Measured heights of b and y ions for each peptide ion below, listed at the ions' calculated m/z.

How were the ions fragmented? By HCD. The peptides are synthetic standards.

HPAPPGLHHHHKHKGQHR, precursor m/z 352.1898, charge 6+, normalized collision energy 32
175.119 26 y1
202.108 4 b4++
235.119 65 b2
249.133 2 y4++
306.156 100 b3
312.178 10 y2
313.180 10 y5++
343.193 5 y8+++
381.710 21 y6++
388.880 6 y9+++
403.209 17 b4
404.217 5 b8++
434.566 8 y10+++
440.236 5 y3
445.757 5 y7++
480.252 15 y11+++
497.258 47 y4
514.286 24 y8++
517.947 2 y12+++
536.954 16 y13+++
537.955 3 b14+++
582.816 15 y9++
625.353 25 y5
651.345 14 y10++
762.412 22 y6
890.507 7 y7
1027.566 4 y8

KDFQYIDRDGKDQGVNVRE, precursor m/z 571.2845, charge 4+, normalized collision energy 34
148.060 18 y1
244.129 13 b2
304.162 10 y2
401.214 4 y7++
403.230 20 y3
458.236 17 y12+++
494.572 4 b12+++
496.578 12 y13+++
517.273 100 y4
519.256 9 b4
522.775 3 y9++
534.273 7 y14+++
537.258 2 b13+++
551.286 18 y10++
556.266 2 b14+++
588.627 12 y15+++
589.288 7 b15+++
591.283 8 b9++
616.341 25 y5
619.794 10 b10++
631.313 7 y16+++
673.363 87 y6
680.336 24 y17+++
682.320 15 b5
683.841 9 b11++
686.850 20 y12++
718.679 34 y18+++
741.355 11 b12++
744.363 37 y13++
795.404 4 b6
800.906 31 y14++
801.421 65 y7
805.384 6 b13++
882.437 56 y15++
883.429 19 b15++
910.430 3 b7
916.448 16 y8
946.466 18 y16++
1101.565 6 y10

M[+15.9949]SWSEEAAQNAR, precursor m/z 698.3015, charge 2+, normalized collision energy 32
175.119 14 y1
235.075 31 b2
246.156 6 y2
360.199 13 y3
421.154 28 b3
488.258 15 y4
508.186 3 b4
559.295 25 y5
630.332 41 y6
759.374 42 y7
837.308 2 b7
888.417 36 y8
975.449 100 y9
1161.528 31 y10
1248.560 10 y11

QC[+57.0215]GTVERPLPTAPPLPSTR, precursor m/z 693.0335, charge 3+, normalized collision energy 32
175.119 16 y1
289.096 8 b2
335.698 6 y6++
384.224 100 y7++
460.251 19 y4
518.793 3 y10++
573.336 6 y5
655.830 3 b12++
670.388 47 y6
701.912 7 y13++
766.433 10 y14++
767.441 70 y7
815.967 14 y15++
838.478 8 y8
866.491 10 y16++
895.002 57 y17++
939.526 5 y9
975.017 21 y18++
1036.579 10 y10
1041.515 4 b9
1246.715 4 y12
1310.652 7 b12

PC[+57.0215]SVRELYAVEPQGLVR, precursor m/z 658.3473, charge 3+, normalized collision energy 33
175.119 26 y1
258.091 6 b2
335.206 30 y6++
365.171 9 b6++
421.713 17 b7++
444.293 17 y4
503.245 22 b8++
538.763 37 b9++
572.352 14 y5
669.404 100 y6
798.447 27 y7
842.419 14 b7
858.476 20 y15++
897.515 12 y8
938.491 26 y16++
968.552 8 y9
1005.482 10 b8
1076.519 26 b9
1175.588 12 b10
1304.630 10 b11

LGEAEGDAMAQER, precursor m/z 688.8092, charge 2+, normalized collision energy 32
171.113 31 b2
175.119 11 y1
300.155 34 b3
304.162 8 y2
371.193 15 b4
432.220 11 y3
439.195 1 y8++
500.235 4 b5
503.257 30 y4
503.717 1 y9++
539.235 2 y10++
557.257 1 b6
603.756 1 y11++
632.267 1 y12++
634.298 26 y5
672.284 2 b7
705.335 48 y6
743.321 1 b8
820.362 20 y7
874.361 1 b9
877.383 100 y8
945.398 1 b10
1006.426 55 y9
1077.463 40 y10
1206.505 4 y11
1263.527 14 y12

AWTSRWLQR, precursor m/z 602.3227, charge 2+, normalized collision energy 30
175.119 100 y1
258.124 58 b2
303.178 14 y2
359.171 5 b3
416.262 12 y3
423.241 12 y6++
473.764 9 y7++
515.267 4 b8++
566.804 5 y8++
788.384 11 b6
901.468 23 b7
1029.526 66 b8

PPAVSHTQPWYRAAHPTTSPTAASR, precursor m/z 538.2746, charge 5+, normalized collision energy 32
175.119 12 y1
195.113 2 b2
202.616 2 y4++
253.140 1 y5++
262.151 8 y2
266.150 3 b3
295.158 7 b6++
301.666 64 y6++
333.188 28 y3
345.182 5 y7++
345.682 8 b7++
365.218 5 b4
395.706 4 y8++
404.225 63 y4
409.711 14 b8++
452.250 6 b5
474.242 4 b12+++
475.252 9 y14+++
494.757 19 y10++
505.273 62 y5
521.600 3 b14+++
563.286 4 y11++
567.287 42 b15+++
589.309 8 b6
591.632 3 y16+++
599.638 3 b16+++
602.326 100 y6
623.983 12 y17+++
633.320 7 b17+++
634.323 5 y13++
667.003 5 b18+++
689.358 34 y7
690.357 37 b7
696.013 6 b19+++
700.352 2 y19+++
710.860 3 b12++
728.364 2 b20+++
746.038 2 y20+++
746.378 10 b13++
775.049 3 y21+++
781.897 36 b14++
790.405 42 y8
793.905 5 y15++
818.416 4 b8
850.426 33 b15++
891.453 11 y9
935.471 7 y17++
988.506 4 y10

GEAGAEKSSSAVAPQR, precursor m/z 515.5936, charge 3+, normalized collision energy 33
175.119 13 y1
187.071 65 b2
200.619 16 y3++
236.137 16 y4++
258.108 10 b3
400.230 79 y3
471.267 76 y4
570.336 40 y5
580.307 13 y11++
615.826 9 y12++
641.373 9 y6
644.336 53 y13++
679.855 100 y14++
815.437 14 y8
902.469 23 y9
975.438 17 b11